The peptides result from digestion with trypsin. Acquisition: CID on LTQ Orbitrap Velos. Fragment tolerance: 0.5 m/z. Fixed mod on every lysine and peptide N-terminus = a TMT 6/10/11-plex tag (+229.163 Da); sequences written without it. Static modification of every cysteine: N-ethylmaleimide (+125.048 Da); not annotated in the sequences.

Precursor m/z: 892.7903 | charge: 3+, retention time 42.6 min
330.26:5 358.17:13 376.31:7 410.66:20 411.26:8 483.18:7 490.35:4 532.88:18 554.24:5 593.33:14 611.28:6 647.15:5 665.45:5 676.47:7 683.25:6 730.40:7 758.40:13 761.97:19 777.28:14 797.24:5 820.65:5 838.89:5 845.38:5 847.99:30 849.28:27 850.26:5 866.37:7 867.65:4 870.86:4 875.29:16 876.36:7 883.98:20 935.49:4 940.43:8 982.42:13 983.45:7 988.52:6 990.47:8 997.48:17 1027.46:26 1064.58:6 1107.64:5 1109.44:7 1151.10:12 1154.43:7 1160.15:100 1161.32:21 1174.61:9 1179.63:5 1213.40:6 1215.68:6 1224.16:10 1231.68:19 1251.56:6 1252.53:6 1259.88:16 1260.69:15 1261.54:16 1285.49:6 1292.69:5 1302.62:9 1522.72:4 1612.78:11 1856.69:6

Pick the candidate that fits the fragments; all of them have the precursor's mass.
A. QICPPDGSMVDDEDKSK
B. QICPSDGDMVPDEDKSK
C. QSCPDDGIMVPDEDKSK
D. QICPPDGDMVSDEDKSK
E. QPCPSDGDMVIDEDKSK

E
Looking at matched b and y ions, we get 13 for A, 13 for B, 14 for C, 14 for D and 24 for E.

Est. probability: 99%
Interpreted peaks: [(330.26, "a1"), (358.17, "b1"), (376.31, "y1"), (410.66, "y3^2+"), (532.88, "y5^2+"), (647.15, "y7^2+"), (683.25, "b3"), (761.97, "y9^2+"), (820.65, "y3"), (838.89, "y11-H2O^2+"), (847.99, "y11^2+"), (849.28, "b5-H2O"), (850.26, "b5-H2O M+1"), (935.49, "y4"), (940.43, "y13-NH3^2+ or y13-H2O^2+"), (982.42, "b6"), (983.45, "b6 M+1"), (988.52, "y14-H2O^2+"), (997.48, "y14^2+"), (1064.58, "y5"), (1107.64, "b15^2+"), (1151.10, "b16^2+ or y16-H2O^2+"), (1154.43, "b8"), (1160.15, "y16^2+"), (1179.63, "y6"), (1285.49, "b9"), (1292.69, "y7"), (1522.72, "y9"), (1612.78, "b12"), (1856.69, "b14")]